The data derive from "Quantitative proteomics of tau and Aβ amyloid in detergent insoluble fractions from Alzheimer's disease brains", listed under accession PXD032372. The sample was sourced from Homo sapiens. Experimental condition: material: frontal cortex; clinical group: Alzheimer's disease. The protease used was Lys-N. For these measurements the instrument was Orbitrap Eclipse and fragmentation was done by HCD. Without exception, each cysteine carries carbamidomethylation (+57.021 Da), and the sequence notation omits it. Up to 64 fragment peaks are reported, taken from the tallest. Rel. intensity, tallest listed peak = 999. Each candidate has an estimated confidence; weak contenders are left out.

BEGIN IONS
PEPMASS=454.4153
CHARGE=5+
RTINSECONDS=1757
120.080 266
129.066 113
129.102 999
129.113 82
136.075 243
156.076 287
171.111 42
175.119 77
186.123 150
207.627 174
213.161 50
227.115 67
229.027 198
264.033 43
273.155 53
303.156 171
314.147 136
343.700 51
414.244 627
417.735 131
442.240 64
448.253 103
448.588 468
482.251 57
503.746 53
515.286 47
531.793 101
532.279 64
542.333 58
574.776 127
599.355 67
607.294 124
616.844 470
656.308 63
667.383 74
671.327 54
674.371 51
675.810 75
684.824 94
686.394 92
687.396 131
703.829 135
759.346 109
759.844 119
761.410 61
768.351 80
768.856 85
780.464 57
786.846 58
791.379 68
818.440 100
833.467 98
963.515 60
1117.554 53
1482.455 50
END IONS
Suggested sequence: GAEGQRPGFGYGGRASDYKSAH (confidence 0.90)
Molecular formula: C97H142N32O32 | Mass error: -2.9 ppm | Explained intensity: 24% | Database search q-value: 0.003 | Taxon: Homo sapiens | Termini: one end was not made by the enzyme
Peaks accounted for:
156.076 → y1+
120.080 → imm(F)
136.075 → imm(Y)
303.156 → y5++
314.147 → y3+
574.776 → y11++
129.066 → b2+
684.824 → y13++
129.113 → imm(R)
675.810 → y13-H2O++
227.115 → y2+
442.240 → y4+
656.308 → y12++